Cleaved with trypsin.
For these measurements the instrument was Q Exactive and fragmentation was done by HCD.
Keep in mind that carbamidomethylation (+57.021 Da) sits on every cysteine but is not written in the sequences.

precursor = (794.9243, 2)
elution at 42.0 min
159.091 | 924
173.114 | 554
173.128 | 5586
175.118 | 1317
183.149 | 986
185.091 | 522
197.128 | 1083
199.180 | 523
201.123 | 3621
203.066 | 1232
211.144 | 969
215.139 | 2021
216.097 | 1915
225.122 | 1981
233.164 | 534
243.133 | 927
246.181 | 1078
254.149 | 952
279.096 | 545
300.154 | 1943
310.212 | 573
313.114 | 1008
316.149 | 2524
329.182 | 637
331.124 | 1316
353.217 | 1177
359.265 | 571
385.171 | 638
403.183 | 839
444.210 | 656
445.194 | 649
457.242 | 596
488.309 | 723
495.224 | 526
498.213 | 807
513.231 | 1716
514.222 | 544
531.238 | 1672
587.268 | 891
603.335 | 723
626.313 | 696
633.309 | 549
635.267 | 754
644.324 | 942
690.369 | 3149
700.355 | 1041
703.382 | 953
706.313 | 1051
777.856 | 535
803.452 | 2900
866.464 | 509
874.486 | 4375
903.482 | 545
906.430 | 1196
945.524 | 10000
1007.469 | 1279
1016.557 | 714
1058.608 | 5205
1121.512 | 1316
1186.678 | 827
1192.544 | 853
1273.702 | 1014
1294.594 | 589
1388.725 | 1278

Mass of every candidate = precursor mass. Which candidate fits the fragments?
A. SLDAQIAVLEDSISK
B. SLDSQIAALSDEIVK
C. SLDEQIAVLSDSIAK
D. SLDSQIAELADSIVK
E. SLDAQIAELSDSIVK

Answer: B

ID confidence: 0.99
Labelled peaks: {"y(9)": 945.524, "a(2)": 173.128, "y(10)": 1058.608, "y(8)": 874.486, "b(2)": 201.123, "y(6)": 690.369, "y(7)": 803.452, "b(3)": 316.149, "internal EI-CO": 215.139, "internal EI-H2O": 225.122, "internal SQ": 216.097, "b(5)-H2O": 513.231, "b(5)": 531.238, "internal DSQ": 331.124, "y(13)": 1388.725, "internal DS": 203.066, "y(2)": 246.181, "y(12)": 1273.702, "internal DSQ-H2O": 313.114, "b(6)": 644.324, "internal EI": 243.133, "b(4)": 403.183, "y(11)": 1186.678, "y(5)": 603.335, "y(4)": 488.309, "b(6)-H2O": 626.313, "internal LDSQ": 444.210, "internal LSDE": 445.194, "b(4)-H2O": 385.171, "internal SQI": 329.182, "y(3)": 359.265}